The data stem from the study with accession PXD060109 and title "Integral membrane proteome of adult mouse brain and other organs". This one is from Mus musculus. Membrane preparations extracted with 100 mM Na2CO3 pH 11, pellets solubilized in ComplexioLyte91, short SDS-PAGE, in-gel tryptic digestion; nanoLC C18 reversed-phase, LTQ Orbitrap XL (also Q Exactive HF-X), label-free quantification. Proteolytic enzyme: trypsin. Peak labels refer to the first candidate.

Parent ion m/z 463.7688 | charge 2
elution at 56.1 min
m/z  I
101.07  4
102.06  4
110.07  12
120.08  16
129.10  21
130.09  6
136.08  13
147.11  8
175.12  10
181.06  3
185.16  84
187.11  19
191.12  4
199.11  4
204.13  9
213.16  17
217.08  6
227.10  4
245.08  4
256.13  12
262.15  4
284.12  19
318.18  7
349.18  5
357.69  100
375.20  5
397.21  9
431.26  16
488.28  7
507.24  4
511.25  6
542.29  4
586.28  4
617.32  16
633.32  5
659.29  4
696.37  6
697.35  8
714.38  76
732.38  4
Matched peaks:
- 147.11: y1 +K
- 204.13: y2 +G
- 318.18: y3 +N
- 431.26: y4 +L
- 617.32: y5 +E[+57.0215]
- 714.38: y6 +P
- 357.69: y6++
- 213.16: b2 +VI
- 129.10: y1-H2O
- 130.09: y1-NH3
- 187.11: y2-NH3
- 696.37: y6-H2O
- 697.35: y6-NH3
- 349.18: y6-NH3++
- 185.16: a2
- 256.13: PE[+57.0215]-CO internal
- 284.12: PE[+57.0215] internal
- 397.21: IPE[+57.0215] internal
- 511.25: PE[+57.0215]LN internal
Putative peptide: VIPE[+57.0215]LNGK
How sure: 0.75